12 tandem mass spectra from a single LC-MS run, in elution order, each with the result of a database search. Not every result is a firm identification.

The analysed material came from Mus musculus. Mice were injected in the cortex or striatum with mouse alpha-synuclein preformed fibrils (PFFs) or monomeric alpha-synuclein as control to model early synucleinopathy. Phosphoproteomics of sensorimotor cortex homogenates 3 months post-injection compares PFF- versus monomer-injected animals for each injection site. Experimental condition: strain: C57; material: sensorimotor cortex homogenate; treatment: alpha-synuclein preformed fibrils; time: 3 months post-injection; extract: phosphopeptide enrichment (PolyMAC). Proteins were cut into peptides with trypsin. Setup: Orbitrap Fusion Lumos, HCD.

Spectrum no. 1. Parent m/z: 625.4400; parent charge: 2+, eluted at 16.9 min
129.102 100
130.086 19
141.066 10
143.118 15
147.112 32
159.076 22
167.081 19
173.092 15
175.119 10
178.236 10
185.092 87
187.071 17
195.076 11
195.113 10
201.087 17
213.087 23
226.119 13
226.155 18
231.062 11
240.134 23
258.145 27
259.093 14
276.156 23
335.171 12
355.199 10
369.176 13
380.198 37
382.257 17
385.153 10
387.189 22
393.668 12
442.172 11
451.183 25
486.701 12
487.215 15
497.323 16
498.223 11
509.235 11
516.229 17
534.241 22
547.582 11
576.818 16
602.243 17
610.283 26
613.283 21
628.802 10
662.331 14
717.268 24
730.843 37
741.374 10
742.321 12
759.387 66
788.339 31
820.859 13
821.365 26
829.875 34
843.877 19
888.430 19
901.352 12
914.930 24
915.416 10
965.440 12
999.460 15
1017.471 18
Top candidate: no reliable match

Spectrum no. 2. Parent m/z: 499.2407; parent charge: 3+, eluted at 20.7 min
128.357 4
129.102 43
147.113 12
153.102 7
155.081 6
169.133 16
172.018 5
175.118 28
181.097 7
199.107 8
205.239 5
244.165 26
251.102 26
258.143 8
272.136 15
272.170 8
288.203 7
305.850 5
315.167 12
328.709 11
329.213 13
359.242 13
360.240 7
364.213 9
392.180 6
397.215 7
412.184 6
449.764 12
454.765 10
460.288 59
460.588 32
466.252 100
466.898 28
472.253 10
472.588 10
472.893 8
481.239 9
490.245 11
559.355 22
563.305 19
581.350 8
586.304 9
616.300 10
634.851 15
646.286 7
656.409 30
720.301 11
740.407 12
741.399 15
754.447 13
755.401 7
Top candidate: no confident match

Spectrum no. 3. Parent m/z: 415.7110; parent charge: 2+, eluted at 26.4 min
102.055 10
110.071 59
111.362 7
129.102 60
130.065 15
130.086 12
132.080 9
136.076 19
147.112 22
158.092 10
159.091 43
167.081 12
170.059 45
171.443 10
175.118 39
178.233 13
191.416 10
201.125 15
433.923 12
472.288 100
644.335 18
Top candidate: none found

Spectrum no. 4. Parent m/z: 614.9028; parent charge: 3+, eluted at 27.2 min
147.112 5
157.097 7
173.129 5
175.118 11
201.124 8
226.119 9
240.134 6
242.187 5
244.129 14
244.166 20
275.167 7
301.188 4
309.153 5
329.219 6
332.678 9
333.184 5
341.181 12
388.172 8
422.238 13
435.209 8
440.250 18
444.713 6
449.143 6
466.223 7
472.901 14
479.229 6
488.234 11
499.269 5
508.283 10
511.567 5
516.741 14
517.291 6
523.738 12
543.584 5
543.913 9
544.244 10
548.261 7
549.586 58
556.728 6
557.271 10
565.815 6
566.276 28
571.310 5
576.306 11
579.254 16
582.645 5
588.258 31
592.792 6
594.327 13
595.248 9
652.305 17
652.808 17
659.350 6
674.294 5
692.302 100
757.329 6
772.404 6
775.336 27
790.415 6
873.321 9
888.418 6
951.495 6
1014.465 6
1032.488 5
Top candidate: unassigned

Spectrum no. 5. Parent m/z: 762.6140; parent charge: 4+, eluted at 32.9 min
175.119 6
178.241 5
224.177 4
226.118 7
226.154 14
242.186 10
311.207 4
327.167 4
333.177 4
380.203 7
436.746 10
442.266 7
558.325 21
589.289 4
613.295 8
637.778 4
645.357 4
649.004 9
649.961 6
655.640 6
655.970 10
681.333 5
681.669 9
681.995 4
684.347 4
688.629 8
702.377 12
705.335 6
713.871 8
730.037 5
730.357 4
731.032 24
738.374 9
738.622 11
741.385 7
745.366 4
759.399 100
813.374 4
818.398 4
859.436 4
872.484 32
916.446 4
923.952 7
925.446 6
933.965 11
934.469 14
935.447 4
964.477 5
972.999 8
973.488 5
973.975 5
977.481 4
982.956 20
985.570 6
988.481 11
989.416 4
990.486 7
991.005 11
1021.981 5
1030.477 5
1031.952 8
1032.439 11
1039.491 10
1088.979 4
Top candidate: unknown

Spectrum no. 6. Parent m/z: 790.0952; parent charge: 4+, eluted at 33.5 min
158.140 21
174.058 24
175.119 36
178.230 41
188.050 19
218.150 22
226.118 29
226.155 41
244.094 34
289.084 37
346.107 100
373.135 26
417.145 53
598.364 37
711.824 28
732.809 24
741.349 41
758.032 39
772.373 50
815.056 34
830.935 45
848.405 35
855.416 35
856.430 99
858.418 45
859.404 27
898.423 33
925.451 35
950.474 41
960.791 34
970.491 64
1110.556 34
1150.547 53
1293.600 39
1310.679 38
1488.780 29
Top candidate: no reliable match

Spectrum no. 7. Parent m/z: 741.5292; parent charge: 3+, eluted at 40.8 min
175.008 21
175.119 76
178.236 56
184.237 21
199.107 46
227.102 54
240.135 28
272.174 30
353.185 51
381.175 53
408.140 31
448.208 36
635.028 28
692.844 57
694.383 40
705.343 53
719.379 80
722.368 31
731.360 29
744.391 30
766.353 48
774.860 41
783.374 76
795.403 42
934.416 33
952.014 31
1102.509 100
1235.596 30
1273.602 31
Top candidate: unassigned

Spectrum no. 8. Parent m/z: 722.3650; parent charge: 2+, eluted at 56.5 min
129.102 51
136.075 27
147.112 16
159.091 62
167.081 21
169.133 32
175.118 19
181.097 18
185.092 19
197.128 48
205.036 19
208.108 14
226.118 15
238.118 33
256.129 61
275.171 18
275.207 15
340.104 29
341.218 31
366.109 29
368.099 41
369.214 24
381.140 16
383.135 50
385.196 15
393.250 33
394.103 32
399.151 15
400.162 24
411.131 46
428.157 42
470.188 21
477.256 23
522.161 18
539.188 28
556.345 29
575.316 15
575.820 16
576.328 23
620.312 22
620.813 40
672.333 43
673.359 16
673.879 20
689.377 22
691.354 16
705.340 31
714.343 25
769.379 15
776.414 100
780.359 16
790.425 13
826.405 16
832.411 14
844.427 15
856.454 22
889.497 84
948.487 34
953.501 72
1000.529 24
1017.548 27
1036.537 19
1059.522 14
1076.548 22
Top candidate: AQPHASVVYSEAGK
Conf.: outside chance, 25%
Close rivals: another sequence or form, favoured, 75%
Assigned peaks: 147.112 is y1, 275.171 is y3, 691.354 is b7, 790.425 is b8, 953.501 is b9, 620.813 is b12^2, 129.102 is y1-H2O, 136.075 is imm Y

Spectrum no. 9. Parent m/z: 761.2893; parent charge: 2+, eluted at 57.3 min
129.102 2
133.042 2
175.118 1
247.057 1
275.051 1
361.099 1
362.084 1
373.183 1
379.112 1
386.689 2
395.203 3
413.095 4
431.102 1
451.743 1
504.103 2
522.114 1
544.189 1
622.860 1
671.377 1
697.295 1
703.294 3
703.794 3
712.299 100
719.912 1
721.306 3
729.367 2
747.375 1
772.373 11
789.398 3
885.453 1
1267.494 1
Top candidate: unassigned

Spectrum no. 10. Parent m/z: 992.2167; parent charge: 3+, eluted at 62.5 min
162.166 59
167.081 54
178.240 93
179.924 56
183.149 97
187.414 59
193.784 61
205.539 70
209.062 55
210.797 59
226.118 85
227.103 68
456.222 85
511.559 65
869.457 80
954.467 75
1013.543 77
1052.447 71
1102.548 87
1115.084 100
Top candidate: unassigned

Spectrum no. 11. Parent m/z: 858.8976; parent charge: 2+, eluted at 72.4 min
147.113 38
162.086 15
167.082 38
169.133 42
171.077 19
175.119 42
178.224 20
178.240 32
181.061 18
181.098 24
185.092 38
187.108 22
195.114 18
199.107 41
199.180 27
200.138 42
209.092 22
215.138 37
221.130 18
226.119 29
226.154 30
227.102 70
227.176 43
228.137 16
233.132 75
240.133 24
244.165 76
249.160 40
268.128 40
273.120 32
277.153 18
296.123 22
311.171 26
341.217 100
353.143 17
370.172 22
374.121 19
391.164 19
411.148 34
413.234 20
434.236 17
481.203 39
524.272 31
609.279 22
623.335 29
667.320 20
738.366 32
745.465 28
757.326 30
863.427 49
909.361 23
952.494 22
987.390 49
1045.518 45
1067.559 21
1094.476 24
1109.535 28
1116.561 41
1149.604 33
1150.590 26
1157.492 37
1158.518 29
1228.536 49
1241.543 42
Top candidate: LLMMAGIDDC(cam)YTSAR
Conf.: favoured, 80%
Close rivals: another sequence or form, outside chance, 20%
Assigned peaks: 175.119 is y1, 434.236 is y4, 757.326 is y6, 987.390 is y8, 1157.492 is y10, 1228.536 is y11, 227.176 is b2, 199.180 is a2

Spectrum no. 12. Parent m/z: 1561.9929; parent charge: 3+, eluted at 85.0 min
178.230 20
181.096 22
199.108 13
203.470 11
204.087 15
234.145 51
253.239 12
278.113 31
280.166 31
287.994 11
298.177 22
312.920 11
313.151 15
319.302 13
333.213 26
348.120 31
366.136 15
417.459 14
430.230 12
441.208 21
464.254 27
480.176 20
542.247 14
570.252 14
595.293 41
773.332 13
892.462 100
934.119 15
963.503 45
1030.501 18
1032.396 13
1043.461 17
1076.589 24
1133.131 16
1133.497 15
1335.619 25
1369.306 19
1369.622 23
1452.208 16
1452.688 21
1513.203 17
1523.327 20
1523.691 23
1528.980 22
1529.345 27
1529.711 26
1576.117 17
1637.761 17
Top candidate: none found